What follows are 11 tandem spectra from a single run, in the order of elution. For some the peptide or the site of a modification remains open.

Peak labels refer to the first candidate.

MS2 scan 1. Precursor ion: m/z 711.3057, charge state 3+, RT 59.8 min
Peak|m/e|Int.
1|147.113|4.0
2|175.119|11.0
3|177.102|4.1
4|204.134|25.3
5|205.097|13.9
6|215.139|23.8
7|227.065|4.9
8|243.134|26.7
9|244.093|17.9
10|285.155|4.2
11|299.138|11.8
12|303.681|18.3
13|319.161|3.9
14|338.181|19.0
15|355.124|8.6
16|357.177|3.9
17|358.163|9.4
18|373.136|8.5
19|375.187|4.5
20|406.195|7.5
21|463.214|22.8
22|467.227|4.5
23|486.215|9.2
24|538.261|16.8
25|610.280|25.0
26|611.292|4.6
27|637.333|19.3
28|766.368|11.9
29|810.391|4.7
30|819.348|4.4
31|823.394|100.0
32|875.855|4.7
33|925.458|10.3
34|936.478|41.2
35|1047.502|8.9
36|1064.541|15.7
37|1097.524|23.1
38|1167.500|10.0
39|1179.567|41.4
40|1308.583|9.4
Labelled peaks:
147.113 y1+
177.102 a2+
204.134 y2+
205.097 b2+
319.161 y3+
406.195 y4+
463.214 y5+
610.280 y6+
810.391 y8+
Proposed peptides: {"FGINGSGMHC[+57.0215]NM[+15.9949]SLFGSDGK": 0.60, "FGINGSGM[+15.9949]HC[+57.0215]NMSLFGSDGK": 0.30}
Apparently also in the isolation window: IEDQLGEVAEYR [z=2] - y1+ 175.119, b2+ 243.134, y2+ 338.181, b3+ 358.163, y3+ 467.227, b4+ 486.215, y4+ 538.261, y5+ 637.333, y6+ 766.368, y7+ 823.394, y8+ 936.478, y9+ 1064.541, y10+ 1179.567

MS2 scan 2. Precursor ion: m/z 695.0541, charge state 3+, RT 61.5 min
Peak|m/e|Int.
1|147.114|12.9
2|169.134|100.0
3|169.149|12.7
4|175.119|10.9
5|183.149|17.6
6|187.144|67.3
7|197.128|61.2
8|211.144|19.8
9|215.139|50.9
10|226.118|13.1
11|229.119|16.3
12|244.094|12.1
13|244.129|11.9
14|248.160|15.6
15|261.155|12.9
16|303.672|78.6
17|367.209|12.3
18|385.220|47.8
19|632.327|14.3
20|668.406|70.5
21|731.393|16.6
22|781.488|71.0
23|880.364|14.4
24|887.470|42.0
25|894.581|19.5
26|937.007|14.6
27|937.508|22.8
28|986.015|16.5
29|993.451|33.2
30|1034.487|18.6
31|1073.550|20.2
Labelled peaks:
147.114 y1+
183.149 a2+
211.144 b2+
248.160 y2+
367.209 y3-H2O+
385.220 y3+
668.406 y6+
781.488 y7+
887.470 y15++
894.581 y8+
937.007 y16++
937.508 y16++ M+1
Proposed peptides: {"IPVYDDDKDKIIGIIHTK": 0.90}
Calculated monoisotopic mass: 2082.1361 Da | Error: +2.1 ppm | Cleavages seen: 8 of 17 | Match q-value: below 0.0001

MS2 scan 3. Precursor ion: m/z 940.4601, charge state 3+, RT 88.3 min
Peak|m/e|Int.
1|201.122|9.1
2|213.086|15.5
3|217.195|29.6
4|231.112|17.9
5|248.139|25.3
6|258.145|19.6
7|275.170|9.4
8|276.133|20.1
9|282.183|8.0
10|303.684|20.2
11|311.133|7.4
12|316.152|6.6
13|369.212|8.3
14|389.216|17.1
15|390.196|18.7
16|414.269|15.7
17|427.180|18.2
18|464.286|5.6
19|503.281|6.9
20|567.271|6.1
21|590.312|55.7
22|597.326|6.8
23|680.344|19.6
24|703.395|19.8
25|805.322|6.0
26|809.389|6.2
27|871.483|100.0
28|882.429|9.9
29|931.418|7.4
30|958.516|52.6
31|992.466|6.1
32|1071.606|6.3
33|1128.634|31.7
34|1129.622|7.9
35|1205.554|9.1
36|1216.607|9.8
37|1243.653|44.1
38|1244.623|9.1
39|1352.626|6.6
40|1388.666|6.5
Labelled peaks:
201.122 internal SI
213.086 internal PD
248.139 a2+
258.145 y2-NH3+
275.170 y2+
276.133 b2+
369.212 internal LSPA
389.216 b3+
390.196 y3+
427.180 internal PDVD
503.281 y4+
590.312 y5+
597.326 internal PAISID
703.395 y6+
805.322 b7-NH3+
871.483 y8+
958.516 y9+
1071.606 y10+
1243.653 y12+
Proposed peptides: {"QFLGNM[+15.9949]DKPDVDSIDGLSPAISIDQK": 0.90}
Calculated monoisotopic mass: 2818.3695 Da | Error: -3.9 ppm | Cleavages seen: 11 of 25 | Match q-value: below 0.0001

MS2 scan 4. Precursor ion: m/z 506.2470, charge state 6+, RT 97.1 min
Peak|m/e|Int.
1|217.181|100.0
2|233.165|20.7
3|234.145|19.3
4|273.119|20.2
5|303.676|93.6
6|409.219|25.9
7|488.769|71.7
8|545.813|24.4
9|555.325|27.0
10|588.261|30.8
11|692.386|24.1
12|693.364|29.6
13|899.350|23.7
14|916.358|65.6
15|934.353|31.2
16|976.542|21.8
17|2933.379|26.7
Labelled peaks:
273.119 internal SNA
409.219 internal HSLA
488.769 y9++
555.325 y5+
588.261 b11++
692.386 y6+
916.358 b8-H2O+
976.542 y9+
Proposed peptides: {"ENM[+15.9949]HYAATLAGMAFSNAFLGINHSLAHK": 0.60, "something unlisted": 0.40}

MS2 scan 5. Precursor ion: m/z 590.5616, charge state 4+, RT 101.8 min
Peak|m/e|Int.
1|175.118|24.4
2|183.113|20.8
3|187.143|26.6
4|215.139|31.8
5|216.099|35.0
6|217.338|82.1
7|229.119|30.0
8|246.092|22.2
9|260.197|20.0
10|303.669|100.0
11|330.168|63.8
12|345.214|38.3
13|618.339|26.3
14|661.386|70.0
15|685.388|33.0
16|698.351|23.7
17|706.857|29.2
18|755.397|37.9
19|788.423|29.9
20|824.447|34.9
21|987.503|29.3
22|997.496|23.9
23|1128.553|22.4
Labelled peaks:
187.143 y3++
260.197 y2+
661.386 y6+
685.388 b6+
824.447 y7+
987.503 y8+
Proposed peptides: {"LKVTNEITNVMEYYNSSLIK": 0.90}
Calculated monoisotopic mass: 2358.2141 Da | Error: +1.4 ppm | Cleavages seen: 6 of 19 | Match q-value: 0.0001

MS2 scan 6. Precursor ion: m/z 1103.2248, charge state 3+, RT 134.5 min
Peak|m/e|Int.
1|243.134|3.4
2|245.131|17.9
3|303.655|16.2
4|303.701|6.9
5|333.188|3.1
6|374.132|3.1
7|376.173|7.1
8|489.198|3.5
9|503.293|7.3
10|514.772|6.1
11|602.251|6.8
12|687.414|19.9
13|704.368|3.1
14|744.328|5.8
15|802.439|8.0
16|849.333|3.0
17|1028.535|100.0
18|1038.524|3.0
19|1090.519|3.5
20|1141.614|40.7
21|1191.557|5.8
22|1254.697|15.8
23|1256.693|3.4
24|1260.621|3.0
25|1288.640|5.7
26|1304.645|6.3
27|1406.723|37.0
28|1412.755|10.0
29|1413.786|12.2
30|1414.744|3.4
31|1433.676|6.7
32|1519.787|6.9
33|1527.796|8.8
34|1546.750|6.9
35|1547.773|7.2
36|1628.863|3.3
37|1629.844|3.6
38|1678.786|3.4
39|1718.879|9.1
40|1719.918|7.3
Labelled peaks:
245.131 b2+
376.173 b3+
1038.524 y8+
1406.723 y12+
1519.787 y13+
1629.844 y14-H2O+
1718.879 y15+
Proposed peptides: {"IMMIDEPEM[+15.9949]LDAAIAQLPASLYEHYTVVK": 0.55, "something unlisted": 0.45}
Apparently also in the isolation window: VGSNDNFDKLTIEIMTNGTIIPEDALGLSAR [z=3] - y3+ 333.188, y5+ 503.293, y7+ 687.414, y8+ 802.439, b8+ 849.333, y10+ 1028.535, b10+ 1090.519, y11+ 1141.614, b11+ 1191.557, y12+ 1254.697, b12+ 1304.645, b13+ 1433.676

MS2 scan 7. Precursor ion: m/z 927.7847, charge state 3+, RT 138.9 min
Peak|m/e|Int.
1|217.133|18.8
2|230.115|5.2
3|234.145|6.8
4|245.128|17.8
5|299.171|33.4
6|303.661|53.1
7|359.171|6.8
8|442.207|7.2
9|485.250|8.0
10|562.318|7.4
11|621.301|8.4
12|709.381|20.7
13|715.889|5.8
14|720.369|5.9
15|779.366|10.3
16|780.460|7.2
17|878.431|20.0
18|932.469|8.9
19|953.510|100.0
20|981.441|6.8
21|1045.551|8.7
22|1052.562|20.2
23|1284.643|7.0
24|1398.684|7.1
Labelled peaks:
217.133 internal PF-CO
230.115 internal TQ
234.145 y2+
245.128 internal PF
299.171 b3+
359.171 internal PFN
485.250 b4+
562.318 y5+
621.301 internal PFFTQ
709.381 y6+
720.369 internal PFFTQV
953.510 y8+
1052.562 y9+
1284.643 y11+
1398.684 y12+
Proposed peptides: {"GIQWLSYGSM[+15.9949]PFNTMVPFFTQVSK": 0.65, "GIQWLSYGSMPFNTM[+15.9949]VPFFTQVSK": 0.25}

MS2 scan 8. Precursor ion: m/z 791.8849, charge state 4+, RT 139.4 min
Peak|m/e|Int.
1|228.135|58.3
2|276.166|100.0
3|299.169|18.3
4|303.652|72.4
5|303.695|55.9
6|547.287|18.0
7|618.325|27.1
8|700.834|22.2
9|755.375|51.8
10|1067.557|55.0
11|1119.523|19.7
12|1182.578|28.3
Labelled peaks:
228.135 b2+
276.166 y2+
299.169 b3+
547.287 y5+
618.325 y6+
700.834 y13++
755.375 y7+
1067.557 y10+
1119.523 b11-H2O+
1182.578 y11+
Proposed peptides: {"VQADYTGMLGTVMNALVM[+15.9949]ADALQHAGVDTR": 0.80, "VQADYTGMLGTVM[+15.9949]NALVMADALQHAGVDTR": 0.05, "something unlisted": 0.15}

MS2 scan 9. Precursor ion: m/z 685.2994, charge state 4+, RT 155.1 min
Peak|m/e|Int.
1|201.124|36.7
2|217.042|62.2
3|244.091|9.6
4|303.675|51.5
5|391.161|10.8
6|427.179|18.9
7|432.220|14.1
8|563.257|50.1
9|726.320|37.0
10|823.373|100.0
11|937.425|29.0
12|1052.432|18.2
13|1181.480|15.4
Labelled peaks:
201.124 a2+
244.091 internal EN
391.161 internal FEN
427.179 b4-H2O+
432.220 y3+
563.257 y4+
726.320 y5+
823.373 y6+
937.425 y7+
1052.432 y8+
1181.480 y9+
Proposed peptides: {"EVTDMFVTLFENMEDNPYMQER": 0.90}
Calculated monoisotopic mass: 2737.1710 Da | Error: -0.9 ppm | Cleavages seen: 7 of 21 | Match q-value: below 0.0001

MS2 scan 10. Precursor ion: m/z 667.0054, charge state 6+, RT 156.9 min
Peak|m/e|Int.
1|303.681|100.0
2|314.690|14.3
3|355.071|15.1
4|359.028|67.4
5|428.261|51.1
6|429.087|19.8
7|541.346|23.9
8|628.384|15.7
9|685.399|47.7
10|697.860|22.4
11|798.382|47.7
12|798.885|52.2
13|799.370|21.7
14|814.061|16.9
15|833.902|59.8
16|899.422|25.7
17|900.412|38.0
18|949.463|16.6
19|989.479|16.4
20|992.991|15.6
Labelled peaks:
314.690 b6++
428.261 b4+
541.346 b5+
628.384 b6+
685.399 b7+
798.382 y13++
798.885 y13++ M+1
833.902 y14++
899.422 y15++
989.479 y8+
Proposed peptides: {"RTVALSGLDTLSHALESYVSVMASDFTRPWSMEAIR": 0.60, "something unlisted": 0.40}

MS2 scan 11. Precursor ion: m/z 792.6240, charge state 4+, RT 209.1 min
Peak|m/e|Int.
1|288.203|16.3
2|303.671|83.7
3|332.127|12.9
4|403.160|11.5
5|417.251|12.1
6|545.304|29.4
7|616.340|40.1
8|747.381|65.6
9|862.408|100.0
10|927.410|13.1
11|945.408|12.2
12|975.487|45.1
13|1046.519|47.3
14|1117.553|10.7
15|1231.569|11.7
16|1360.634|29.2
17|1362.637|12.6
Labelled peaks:
288.203 y2+
332.127 internal AME
417.251 y3+
545.304 y4+
616.340 y5+
747.381 y6+
862.408 y7+
927.410 b8-H2O+
945.408 b8+
975.487 y8+
1046.519 y9+
1117.553 y10+
1360.634 y12+
Proposed peptides: {"MDTYSLYAIYAAMEAIENAALDMAQEIR": 0.90}
Calculated monoisotopic mass: 3166.4661 Da | Error: +0.2 ppm | Cleavages seen: 11 of 27 | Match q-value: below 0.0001

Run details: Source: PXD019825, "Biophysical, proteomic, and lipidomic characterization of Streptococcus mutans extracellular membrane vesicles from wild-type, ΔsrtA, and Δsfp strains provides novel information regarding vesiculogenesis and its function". Biological source: Streptococcus mutans serotype C. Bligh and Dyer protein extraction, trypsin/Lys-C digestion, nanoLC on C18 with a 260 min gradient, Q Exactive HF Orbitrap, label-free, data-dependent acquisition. Sample conditions: material: cytoplasmic membrane; medium: Terleckyj defined medium; genotype: wild type. The peptides come from proteins digested with trypsin. The measurements were made on Q Exactive HF.